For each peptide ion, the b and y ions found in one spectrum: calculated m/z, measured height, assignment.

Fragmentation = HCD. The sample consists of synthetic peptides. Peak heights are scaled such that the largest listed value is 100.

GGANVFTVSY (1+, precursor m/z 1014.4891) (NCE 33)
115.050	1 [b2]
182.081	5 [y1]
186.087	29 [b3]
269.113	22 [y2]
300.130	59 [b4]
368.182	13 [y3]
399.199	100 [b5]
546.267	21 [b6]
616.298	3 [y5]
647.315	18 [b7]
746.383	7 [b8]
833.415	2 [b9]

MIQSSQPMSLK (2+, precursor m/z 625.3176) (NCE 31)
147.113	9 [y1]
245.132	30 [b2]
260.197	7 [y2]
288.165	1 [y5²⁺]
347.229	21 [y3]
373.190	16 [b3]
460.222	3 [b4]
478.269	4 [y4]
503.255	5 [y9²⁺]
547.254	1 [b5]
559.797	1 [y10²⁺]
575.322	100 [y5]
675.313	2 [b6]
703.381	6 [y6]
790.413	28 [y7]
877.445	79 [y8]
903.406	1 [b8]
1005.503	61 [y9]
1118.587	6 [y10]

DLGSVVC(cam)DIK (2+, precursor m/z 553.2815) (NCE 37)
147.113	27 [y1]
229.118	86 [b2]
260.197	60 [y2]
286.140	26 [b3]
317.665	1 [y5²⁺]
367.199	4 [y6²⁺]
373.172	9 [b4]
375.224	29 [y3]
472.240	2 [b5]
535.254	85 [y4]
571.309	2 [b6]
634.323	79 [y5]
731.339	5 [b7]
733.391	30 [y6]
820.423	21 [y7]
877.445	100 [y8]

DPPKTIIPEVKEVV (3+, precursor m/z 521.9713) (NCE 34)
118.086	24 [y1]
213.087	14 [b2]
217.155	5 [y2]
270.145	1 [b5²⁺]
310.140	4 [b3]
326.687	1 [b6²⁺]
346.197	1 [y3]
383.229	1 [b7²⁺]
400.232	100 [y7²⁺]
438.235	3 [b4]
456.774	1 [y8²⁺]
474.292	16 [y4]
539.282	9 [b5]
573.361	15 [y5]
652.366	53 [b6]
676.413	2 [y12²⁺]
702.403	9 [y6]
765.451	18 [b7]
799.456	43 [y7]